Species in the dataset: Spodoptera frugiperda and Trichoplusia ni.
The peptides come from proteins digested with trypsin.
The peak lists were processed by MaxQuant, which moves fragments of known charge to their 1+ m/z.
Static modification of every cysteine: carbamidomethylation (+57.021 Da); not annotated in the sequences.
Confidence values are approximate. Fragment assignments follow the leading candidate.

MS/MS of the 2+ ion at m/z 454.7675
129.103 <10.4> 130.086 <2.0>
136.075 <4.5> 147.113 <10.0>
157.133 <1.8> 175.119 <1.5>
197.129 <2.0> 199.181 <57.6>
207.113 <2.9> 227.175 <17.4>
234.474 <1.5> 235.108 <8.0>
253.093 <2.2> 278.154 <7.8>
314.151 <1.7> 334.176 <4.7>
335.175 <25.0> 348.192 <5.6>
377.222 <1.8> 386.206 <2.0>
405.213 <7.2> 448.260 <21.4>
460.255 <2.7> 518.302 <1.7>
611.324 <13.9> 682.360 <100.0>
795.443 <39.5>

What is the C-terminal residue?
Lysine (K).

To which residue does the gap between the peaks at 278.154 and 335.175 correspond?
Subtraction gives 57.021, which matches the residue mass of glycine (G) (57.021).

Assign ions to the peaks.
129.103: y1-H2O, 130.086: y1-NH3, 136.075: imm. Y, 147.113: y1, 199.181: a2, 207.113: AY-CO internal, 227.175: b2, 235.108: AY internal, 278.154: y2, 334.176: YLG internal, 335.175: y3, 348.192: LAY internal, 405.213: AYLG internal, 448.260: y4, 611.324: y5, 682.360: y6, 795.443: y7

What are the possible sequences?
LLAYLGMK
Match probability: 0.99

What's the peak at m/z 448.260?
That's y4 at m/z 448.260, in other words the last 4 residues (LGMK), charge 1+.

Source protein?
Tripeptidyl-peptidase 2 (LOC118270623, A0A9R0DX03, Spodoptera frugiperda), residues 1184 to 1191 (not unique: other genes encoding it, 1).

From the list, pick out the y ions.
y1, y2, y3, y4, y5, y6 and y7.

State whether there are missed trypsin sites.
Zero missed sites.